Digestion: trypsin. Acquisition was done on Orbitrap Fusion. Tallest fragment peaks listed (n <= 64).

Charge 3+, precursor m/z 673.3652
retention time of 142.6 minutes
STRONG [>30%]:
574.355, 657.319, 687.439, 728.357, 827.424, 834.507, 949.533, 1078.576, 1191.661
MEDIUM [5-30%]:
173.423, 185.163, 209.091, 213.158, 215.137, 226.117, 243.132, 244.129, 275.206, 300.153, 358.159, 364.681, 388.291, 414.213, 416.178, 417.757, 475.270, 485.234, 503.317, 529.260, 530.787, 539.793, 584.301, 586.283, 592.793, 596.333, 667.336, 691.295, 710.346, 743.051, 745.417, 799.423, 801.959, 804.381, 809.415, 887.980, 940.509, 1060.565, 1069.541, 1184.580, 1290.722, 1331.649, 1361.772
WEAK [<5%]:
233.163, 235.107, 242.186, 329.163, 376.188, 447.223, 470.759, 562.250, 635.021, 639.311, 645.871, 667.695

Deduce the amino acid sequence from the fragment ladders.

The precursor's neutral mass is 2017.074 Da, given m/z 673.3652 and charge 3+.

Beginning at water plus a proton (19.018), read the y ions from the C-terminus:
y2 275.206: +256.188 = a mass that would fit K + K
y3 388.291: +113.085 = L/I
y4 503.317: +115.026 = D
y5 574.355: +71.038 = A
y6 687.439: +113.084 = L/I
y7 834.507: +147.068 = F
y8 949.533: +115.026 = D
y9 1078.576: +129.043 = E
y10 1191.661: +113.085 = L/I
y11 1290.722: +99.061 = V
y12 1361.772: +71.050 = A
End of the y ladder to MH+: 656.31 = an unread stretch

b-ion series, N-terminus onward, starting at 1.007 (a proton):
b2 244.129: +243.122 = possibly D + K, or R + S
b4 416.178: +172.049 = possibly D + G
b5 529.260: +113.082 = L/I
b6 586.283: +57.023 = G
b7 657.319: +71.036 = A
b8 728.357: +71.038 = A
b9 827.424: +99.067 = V
b10 940.509: +113.085 = L/I
b11 1069.541: +129.032 = E
b12 1184.580: +115.039 = D
b13 1331.649: +147.069 = F

What the steps support is <243.122><172.049>LGAAVLEDFLADL<256.188>; they leave the rest open. Any L could be I.

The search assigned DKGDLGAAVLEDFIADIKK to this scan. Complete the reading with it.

DK weighs 243.122, for the gap of 243.122.
GD weighs 172.048, for the gap of 172.049.
KK weighs 256.190, for the gap of 256.188.
Whole peptide: calculated 2017.073 Da, measured 2017.074.

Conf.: 99%
Fragment annotation: 185.163 -> int. VL-CO | 213.158 -> int. VL | 215.137 -> int. LE-CO | 226.117 -> b2-H2O | 242.186 -> int. IK | 243.132 -> int. LE | 244.129 -> b2 | 275.206 -> y2 | 300.153 -> int. IAD | 329.163 -> b7 2+ | 358.159 -> int. LED | 364.681 -> b8 2+ | 376.188 -> int. DFI | 388.291 -> y3 | 414.213 -> b9 2+ | 416.178 -> b4 | 417.757 -> y7 2+ | 447.223 -> int. DFIA | 470.759 -> b10 2+ | 475.270 -> y8 2+ | 503.317 -> y4 | 529.260 -> b5 | 530.787 -> y9-H2O 2+ | 539.793 -> y9 2+ | 574.355 -> y5 | 586.283 -> b6 | 592.793 -> b12 2+ | 596.333 -> y10 2+ | 635.021 -> y18 3+ | 639.311 -> b7-H2O | 645.871 -> y11 2+ | 657.319 -> b7 | 667.695 -> precursor-NH3 3+ | 687.439 -> y6 | 710.346 -> b8-H2O | 728.357 -> b8 | 745.417 -> y14 2+ | 801.959 -> y15 2+ | 809.415 -> b9-H2O | 827.424 -> b9 | 834.507 -> y7 | 887.980 -> y17 2+ | 940.509 -> b10 | 949.533 -> y8 | 1060.565 -> y9-H2O | 1069.541 -> b11 | 1078.576 -> y9 | 1184.580 -> b12 | 1191.661 -> y10 | 1290.722 -> y11 | 1331.649 -> b13 | 1361.772 -> y12